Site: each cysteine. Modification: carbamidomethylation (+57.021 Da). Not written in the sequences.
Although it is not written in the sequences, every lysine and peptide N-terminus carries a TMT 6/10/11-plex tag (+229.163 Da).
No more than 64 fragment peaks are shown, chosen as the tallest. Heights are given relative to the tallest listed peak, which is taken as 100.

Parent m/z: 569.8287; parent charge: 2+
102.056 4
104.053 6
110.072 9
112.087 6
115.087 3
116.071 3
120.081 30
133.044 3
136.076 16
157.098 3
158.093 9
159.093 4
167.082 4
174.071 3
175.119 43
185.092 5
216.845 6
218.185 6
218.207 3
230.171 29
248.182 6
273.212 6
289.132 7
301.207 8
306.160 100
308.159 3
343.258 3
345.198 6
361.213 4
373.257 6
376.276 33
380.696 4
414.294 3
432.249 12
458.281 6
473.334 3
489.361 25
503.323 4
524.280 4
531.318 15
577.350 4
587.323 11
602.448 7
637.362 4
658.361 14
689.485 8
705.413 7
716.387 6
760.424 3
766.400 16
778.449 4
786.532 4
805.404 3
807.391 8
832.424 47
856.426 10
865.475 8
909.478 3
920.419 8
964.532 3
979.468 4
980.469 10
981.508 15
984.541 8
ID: MYLEVVR
Match probability: 99%
Other candidates: none close
Modifications: only the fixed ones
Formula: C49[13C]4H88N11[15N]O13S
Theoretical neutral mass: 1137.6419 Da
Mass error: +0.8 ppm
Share of listed intensity explained: 24%
Backbone bonds with an ion: 6 of 6
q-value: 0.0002
Stretches of unproven order: none
Matched peaks: 175.119 y_1, 230.171 tag ion, 766.400 b_4, 136.076 imm. Y, 158.093 y_1-NH3, 865.475 b_5, 104.053 imm. M, 373.257 y_3, 112.087 imm. R-NH3, 637.362 b_3, 361.213 b_1, 524.280 b_2, 778.449 y_6, 102.056 imm. E, 964.532 b_6

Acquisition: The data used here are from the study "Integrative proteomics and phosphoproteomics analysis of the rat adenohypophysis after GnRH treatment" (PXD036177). Biological source: Rattus norvegicus. Sample conditions: material: adenohypophysis; multiplexed conditions: negative control and GnRH (gonadorelin) treated. Peptides were generated by digestion with trypsin. Run on Q Exactive HF, fragmented with HCD.